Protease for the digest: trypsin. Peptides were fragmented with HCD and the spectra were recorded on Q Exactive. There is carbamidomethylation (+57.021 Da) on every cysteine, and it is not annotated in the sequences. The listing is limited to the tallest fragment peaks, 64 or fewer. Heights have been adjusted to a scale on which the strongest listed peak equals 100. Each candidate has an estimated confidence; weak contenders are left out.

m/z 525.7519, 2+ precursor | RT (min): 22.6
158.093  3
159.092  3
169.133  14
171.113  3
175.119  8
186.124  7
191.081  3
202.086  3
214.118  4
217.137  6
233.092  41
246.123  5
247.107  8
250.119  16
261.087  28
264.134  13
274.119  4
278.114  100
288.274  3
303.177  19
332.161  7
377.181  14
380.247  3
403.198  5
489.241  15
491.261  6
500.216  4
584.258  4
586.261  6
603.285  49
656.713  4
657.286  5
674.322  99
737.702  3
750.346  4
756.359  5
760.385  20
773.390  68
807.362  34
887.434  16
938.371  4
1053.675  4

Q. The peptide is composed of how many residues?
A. 9 residues in total.

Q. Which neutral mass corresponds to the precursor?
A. Subtract 1.00728 from the m/z and multiply the result by 2: 1049.489 Da.

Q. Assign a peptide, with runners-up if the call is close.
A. YNVANGEQR
Confidence: 99%
Competing matches: none close

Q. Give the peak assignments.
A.
b2: 278.114
y6: 674.322
y7: 773.390
y5: 603.285
b2-NH3: 261.087
y2: 303.177
y8: 887.434
a2: 250.119
y4: 489.241
b3: 377.181
y1: 175.119
NV-CO internal: 186.124
y5-NH3: 586.261
y7-NH3: 756.359
NV internal: 214.118
VA internal: 171.113
y1-NH3: 158.093

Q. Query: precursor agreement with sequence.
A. +0.2 ppm, based on a calculated m/z of 525.7518.

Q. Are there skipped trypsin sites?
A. Missed cleavages: none.

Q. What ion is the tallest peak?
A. That's b2 at m/z 278.114, in other words the first 2 residues (YN), charge 1+.